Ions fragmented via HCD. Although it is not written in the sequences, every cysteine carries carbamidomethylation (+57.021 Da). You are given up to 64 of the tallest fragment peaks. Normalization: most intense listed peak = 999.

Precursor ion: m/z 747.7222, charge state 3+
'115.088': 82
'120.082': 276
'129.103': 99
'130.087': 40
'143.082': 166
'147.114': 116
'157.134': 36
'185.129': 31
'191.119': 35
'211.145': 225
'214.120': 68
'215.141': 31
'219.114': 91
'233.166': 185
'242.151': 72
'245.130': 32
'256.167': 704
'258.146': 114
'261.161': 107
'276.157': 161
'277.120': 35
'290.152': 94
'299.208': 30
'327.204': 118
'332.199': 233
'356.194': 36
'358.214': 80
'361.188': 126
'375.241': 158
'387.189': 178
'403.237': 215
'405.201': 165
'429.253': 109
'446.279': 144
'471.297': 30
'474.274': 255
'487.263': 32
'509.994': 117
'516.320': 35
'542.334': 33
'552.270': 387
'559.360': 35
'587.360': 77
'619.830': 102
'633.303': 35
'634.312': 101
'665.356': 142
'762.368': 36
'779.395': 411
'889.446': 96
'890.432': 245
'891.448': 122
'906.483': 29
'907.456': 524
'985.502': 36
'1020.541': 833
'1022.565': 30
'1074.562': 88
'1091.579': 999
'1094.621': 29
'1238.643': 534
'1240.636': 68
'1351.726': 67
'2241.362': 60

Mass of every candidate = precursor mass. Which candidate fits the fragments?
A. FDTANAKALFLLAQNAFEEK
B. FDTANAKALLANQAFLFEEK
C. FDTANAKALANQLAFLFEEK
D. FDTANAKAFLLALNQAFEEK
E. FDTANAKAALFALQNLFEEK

FDTANAKAALFALQNLFEEK, listed as E. Ion matches (b and y): 4 for A, 5 for B, 7 for C, 4 for D and 13 for E.

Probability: 0.90
Interpreted peaks:
ion	m/z
y1+	147.11
y2+	276.16
y3+	405.20
y4+	552.27
y5+	665.36
y6+	779.40
y7+	907.46
y8+	1020.54
y9+	1091.58
y10+	1238.64
y10++	619.83
y11+	1351.73
b9+	890.43
y1-H2O+	129.10
y1-NH3+	130.09
y2-H2O+	258.15
y3-H2O+	387.19
y6-NH3+	762.37
y7-H2O+	889.45
y9-NH3+	1074.56
b10-H2O+	985.50
int. AA-CO	115.09
int. AA	143.08
int. AL-CO	157.13
int. AL	185.13
int. FA-CO	191.12
int. FA	219.11
int. LF-CO	233.17
int. LQ	242.15
int. AAL	256.17
int. LF	261.16
int. FE	277.12
int. ALF	332.20
int. LQN	356.19
int. AALF	403.24
immonium F	120.08